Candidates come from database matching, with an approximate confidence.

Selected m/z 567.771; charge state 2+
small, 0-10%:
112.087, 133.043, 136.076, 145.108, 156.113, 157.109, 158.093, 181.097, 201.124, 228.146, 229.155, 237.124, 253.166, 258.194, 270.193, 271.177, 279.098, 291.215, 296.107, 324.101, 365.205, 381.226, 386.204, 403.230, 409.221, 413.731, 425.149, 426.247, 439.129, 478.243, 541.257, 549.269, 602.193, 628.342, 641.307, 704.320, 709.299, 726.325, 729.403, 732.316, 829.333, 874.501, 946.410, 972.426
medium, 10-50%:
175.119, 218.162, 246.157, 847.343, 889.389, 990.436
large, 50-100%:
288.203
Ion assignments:
- y1 +R, 175.119
- y2 +L, 288.203
- y3 +D, 403.230
- y5 +C[Carbamidomethyl]Y, 726.325
- y6 +Y, 889.389
- b1 +[iTRAQ4plex]-T, 246.157
- b2 +Y, 409.221
- b4 +C[Carbamidomethyl]Y, 732.316
- b5 +D, 847.343
- y1-H2O, 157.109
- y1-NH3, 158.093
- y2-H2O, 270.193
- y2-NH3, 271.177
- y3-NH3, 386.204
- y4-NH3, 549.269
- y5-NH3, 709.299
- b5-H2O, 829.333
- a1, 218.162
- a2, 381.226
- a3, 541.257
- a4, 704.320
- internal-YD, 279.098
- internal-YC[Carbamidomethyl]-CO, 296.107
- internal-YC[Carbamidomethyl], 324.101
- internal-C[Carbamidomethyl]YD, 439.129
- internal-YC[Carbamidomethyl]YD, 602.193
- immonium R-NH3, 112.087
- immonium C(cam), 133.043
- immonium Y, 136.076
- intact tag, 145.108
Matches: {"[iTRAQ4plex]-TYC[Carbamidomethyl]YDLR": "99%"}
Modifications: an iTRAQ 4-plex tag on the N-terminus and carbamidomethylation on C3; Monoisotopic mass: 1133.5297 Da; Protein match: Mitochondrial carrier homolog 2 (Mtch2, Q791V5); Observed mass: 1133.527 Da

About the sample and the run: The material is from Mus musculus. Sample conditions: material: sperm; itraq mix: Cmtm4 knockout and wild type. The enzyme used for digestion was trypsin. Tandem mass spectra were obtained on Q Exactive.